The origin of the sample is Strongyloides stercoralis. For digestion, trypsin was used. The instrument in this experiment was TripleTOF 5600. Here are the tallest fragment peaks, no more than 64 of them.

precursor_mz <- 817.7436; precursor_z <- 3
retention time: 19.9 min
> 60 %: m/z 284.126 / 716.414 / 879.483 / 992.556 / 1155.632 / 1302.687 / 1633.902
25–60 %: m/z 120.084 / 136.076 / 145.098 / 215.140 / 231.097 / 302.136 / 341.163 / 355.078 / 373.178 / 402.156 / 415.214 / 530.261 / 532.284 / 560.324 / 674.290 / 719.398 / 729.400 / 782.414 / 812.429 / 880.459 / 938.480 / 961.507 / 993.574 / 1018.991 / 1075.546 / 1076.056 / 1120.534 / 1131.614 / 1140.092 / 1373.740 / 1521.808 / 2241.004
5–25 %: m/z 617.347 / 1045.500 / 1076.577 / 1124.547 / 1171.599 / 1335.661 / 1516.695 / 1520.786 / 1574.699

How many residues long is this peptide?
It has 21 residues.

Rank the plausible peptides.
{"ATELDSQDAFAFYLYGVHLYK": 0.99}

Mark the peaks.
  120.084 immonium F
  136.076 immonium Y
  145.098 a2
  231.097 int(TE)
  284.126 b3-H2O
  302.136 b3
  415.214 b4
  560.324 y4
  716.414 y6
  879.483 y7
  992.556 y8
  1018.991 y17++
  1075.546 y18++
  1076.056 y18++ iso1
  1155.632 y9
  1302.687 y10
  1373.740 y11
  1520.786 y12

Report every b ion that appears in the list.
b3 and b4.

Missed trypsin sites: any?
It has none.

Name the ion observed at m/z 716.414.
The identity of the m/z 716.414 peak is y6: the last 6 residues (GVHLYK), charge 1+.